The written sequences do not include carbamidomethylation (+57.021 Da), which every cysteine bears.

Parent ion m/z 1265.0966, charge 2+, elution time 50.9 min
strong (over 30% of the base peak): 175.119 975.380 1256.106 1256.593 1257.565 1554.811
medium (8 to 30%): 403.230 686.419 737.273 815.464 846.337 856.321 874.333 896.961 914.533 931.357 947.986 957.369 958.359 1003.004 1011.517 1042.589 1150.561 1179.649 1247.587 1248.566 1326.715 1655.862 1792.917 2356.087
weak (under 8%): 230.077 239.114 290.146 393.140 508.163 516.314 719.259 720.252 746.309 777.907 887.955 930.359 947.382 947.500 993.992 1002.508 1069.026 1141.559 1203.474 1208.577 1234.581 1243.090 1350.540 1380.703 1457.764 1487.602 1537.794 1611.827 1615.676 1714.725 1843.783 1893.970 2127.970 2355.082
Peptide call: NDYDQTHTPMFHQVEGLIIDR
Probability correct: 99%
Mods: none
Molecular formula: C110H165N31O36S
Calculated mass: 2528.1754 Da
Precursor mass error: +1.3 ppm
Intensity explained: 70%
Cleavages seen: 18 of 20
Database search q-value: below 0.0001
Protein: Phenylalanine--tRNA ligase alpha subunit (pheS, Q7N3Q0)
Residues: 196-216
Observed mass: 2528.179 Da
Residues whose order the peaks leave open: N1-D2, G16-L17
Annotation: y1 (175.119); b2 (230.077); internal TH (239.114); y2 (290.146); b3 (393.140); y3 (403.230); b4 (508.163); y4 (516.314); y6 (686.419); b6-18 (719.259); b6-17 (720.252); b6 (737.273); y13^2 (777.907); y7 (815.464); a7 (846.337); b7-18 (856.321); b7 (874.333); y15-18^2 (887.955); y15^2 (896.961); y8 (914.533); a8 (947.382); b8-18 (957.369); b8-17 (958.359); b8 (975.380); y17-18^2 (1002.508); y17-17^2 (1003.004); y17^2 (1011.517); y9 (1042.589); y18^2 (1069.026); y19-18^2 (1141.559); y19^2 (1150.561); y10 (1179.649); b10 (1203.474); y11 (1326.715); b11 (1350.540); y12 (1457.764); b12 (1487.602); y13-17 (1537.794); y13 (1554.811); y14 (1655.862); b14 (1714.725); y15 (1792.917); b15 (1843.783); y16 (1893.970); b20 (2355.082); b20+i (2356.087)

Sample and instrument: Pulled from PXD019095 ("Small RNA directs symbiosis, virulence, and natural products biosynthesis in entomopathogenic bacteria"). The sample material stems from Photorhabdus laumondii. Enzyme: trypsin. Instrument used: Q Exactive.